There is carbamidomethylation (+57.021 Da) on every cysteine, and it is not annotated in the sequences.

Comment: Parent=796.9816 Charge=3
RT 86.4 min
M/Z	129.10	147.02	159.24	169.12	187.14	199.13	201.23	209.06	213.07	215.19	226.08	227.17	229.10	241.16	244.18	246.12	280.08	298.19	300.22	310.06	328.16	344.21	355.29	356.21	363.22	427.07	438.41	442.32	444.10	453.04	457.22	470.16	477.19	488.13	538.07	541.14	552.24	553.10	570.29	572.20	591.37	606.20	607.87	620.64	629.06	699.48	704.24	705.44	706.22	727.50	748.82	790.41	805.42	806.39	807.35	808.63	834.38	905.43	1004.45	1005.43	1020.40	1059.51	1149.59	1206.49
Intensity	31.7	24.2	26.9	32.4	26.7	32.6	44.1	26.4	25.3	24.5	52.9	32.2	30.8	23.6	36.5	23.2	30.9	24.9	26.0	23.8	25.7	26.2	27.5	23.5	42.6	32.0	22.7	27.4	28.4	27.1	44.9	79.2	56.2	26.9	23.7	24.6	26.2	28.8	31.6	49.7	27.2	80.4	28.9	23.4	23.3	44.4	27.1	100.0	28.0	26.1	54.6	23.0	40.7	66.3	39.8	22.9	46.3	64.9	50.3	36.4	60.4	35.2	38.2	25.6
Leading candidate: ENEDVEVDT[Phospho]EEDAEVENSEK
Confidence: 99%
Calculated mass: 2387.9013 Da | Explained intensity: 35% | Backbone bonds with an ion: 12 of 19 | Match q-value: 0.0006 | Protein match: Uncharacterized protein YFR016C (YFR016C, P43597) | Position in protein: 853-872 | Taxon: Saccharomyces cerevisiae | Order not fixed by the main ion series: E1-N2, V5-E10, S18-E19
What each peak is:
| m/z | ion |
|---|---|
| 147.02 | y1 |
| 363.22 | y3 |
| 477.19 | y4 |
| 606.20 | y5 |
| 705.44 | y6 |
| 834.38 | y7 |
| 905.43 | y8 |
| 1020.40 | y9 |
| 1149.59 | y10 |
| 244.18 | b2 |
| 187.14 | b3^2+ |
| 488.13 | b4 |
| 620.64 | b10^2+ |
| 129.10 | y1-H2O |
| 226.08 | b2-H2O |
| 470.16 | b4-H2O |

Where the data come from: Sample source (organism): Saccharomyces cerevisiae. The study examines how the TORC1 regulators Ait1, Gcn2 and SEAC/GATOR tune TORC1 signalling in budding yeast as cells shift from glutamine to proline medium and then to complete nitrogen starvation. Phosphoproteomics, with total protein measured from the enrichment flow-through, is compared across mutant strains and nitrogen conditions. The peptides result from digestion with trypsin. Mass spectrometer: Orbitrap Fusion Lumos. Fragments were measured at unit resolution, so match them within 0.5 m/z.